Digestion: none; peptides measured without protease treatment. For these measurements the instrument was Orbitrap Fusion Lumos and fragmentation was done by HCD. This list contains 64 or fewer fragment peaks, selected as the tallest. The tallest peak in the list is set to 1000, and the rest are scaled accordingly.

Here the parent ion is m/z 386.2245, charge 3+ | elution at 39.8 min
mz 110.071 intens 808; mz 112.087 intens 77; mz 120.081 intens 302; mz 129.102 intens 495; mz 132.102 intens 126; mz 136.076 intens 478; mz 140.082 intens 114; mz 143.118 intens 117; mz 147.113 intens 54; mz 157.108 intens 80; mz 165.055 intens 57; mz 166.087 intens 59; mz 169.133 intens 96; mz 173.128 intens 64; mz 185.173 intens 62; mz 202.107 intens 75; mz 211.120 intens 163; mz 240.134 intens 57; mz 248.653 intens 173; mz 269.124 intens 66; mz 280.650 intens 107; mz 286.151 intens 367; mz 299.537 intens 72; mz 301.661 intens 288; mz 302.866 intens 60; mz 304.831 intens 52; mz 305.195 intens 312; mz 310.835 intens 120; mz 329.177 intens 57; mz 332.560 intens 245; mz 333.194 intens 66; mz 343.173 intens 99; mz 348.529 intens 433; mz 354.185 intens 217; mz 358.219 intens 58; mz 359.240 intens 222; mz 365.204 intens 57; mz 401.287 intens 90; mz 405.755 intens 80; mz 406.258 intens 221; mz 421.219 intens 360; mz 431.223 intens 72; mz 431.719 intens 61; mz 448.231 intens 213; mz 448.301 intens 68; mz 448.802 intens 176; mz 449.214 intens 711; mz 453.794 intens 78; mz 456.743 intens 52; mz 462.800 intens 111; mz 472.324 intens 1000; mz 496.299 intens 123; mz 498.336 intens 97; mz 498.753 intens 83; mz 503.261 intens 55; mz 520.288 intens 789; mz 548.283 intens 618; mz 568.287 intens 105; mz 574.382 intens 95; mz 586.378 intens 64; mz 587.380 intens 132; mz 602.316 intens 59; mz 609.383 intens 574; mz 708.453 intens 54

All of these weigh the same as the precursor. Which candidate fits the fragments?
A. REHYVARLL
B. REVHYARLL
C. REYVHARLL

C
Matched fragment ions of the b and y series: 6 for A, 6 for B and 11 for C.

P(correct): 99%
Assignments: 132.10 = y1, 401.29 = y3, 472.32 = y4, 609.38 = y5, 305.20 = y5++, 708.45 = y6, 286.15 = b2, 449.21 = b3, 548.28 = b4, 343.17 = b5++, 456.74 = b7++, 269.12 = b2-NH3, 448.23 = b7-NH3++, 421.22 = a3, 520.29 = a4, 365.20 = int. HAR, 110.07 = immonium H, 112.09 = immonium R-NH3, 136.08 = immonium Y